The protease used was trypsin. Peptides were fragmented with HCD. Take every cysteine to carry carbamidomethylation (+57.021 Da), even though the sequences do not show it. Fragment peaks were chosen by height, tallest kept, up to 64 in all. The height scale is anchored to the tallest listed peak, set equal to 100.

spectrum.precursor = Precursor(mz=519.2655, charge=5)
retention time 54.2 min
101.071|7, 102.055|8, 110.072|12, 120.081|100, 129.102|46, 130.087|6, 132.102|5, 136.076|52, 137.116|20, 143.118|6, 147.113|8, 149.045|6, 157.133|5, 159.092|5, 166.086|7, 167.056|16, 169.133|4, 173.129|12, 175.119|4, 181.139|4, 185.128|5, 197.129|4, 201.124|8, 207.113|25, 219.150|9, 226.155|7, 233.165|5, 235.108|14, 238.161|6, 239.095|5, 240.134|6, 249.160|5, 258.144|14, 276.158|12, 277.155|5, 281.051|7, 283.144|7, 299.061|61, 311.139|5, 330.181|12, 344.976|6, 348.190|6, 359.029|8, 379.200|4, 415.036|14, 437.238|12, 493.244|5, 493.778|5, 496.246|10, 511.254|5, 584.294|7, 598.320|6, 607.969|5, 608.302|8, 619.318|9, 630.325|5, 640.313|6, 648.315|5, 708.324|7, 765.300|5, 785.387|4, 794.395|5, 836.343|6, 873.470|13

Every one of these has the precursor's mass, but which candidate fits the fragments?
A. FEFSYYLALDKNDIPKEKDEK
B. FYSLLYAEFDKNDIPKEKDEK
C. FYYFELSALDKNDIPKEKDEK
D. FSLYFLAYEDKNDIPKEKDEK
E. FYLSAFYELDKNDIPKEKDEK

Choice D (FSLYFLAYEDKNDIPKEKDEK). Compare the matched b and y ions: 7 for A, 9 for B, 8 for C, 13 for D and 9 for E.

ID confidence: 99%
Fragment annotation: 147.113 -> y1+; 276.158 -> y2+; 648.315 -> y5+; 873.470 -> y7+; 437.238 -> y7++; 493.778 -> y8++; 608.302 -> y10++; 794.395 -> y13++; 584.294 -> y14+++; 607.969 -> y15+++; 235.108 -> b2+; 348.190 -> b3+; 511.254 -> b4+; 129.102 -> y1-H2O+; 130.087 -> y1-NH3+; 258.144 -> y2-H2O+; 785.387 -> y13-H2O++; 330.181 -> b3-H2O+; 493.244 -> b4-H2O+; 640.313 -> b5-H2O+; 207.113 -> a2+; 157.133 -> internal-LA-CO; 173.129 -> internal-SL-CO; 185.128 -> internal-LA; 201.124 -> internal-SL; 226.155 -> internal-PK; 249.160 -> internal-LY-CO; 277.155 -> internal-LY; 283.144 -> internal-YF-CO; 311.139 -> internal-YF; 598.320 -> internal-PKEKD; 102.055 -> immonium E; 120.081 -> immonium F; 136.076 -> immonium Y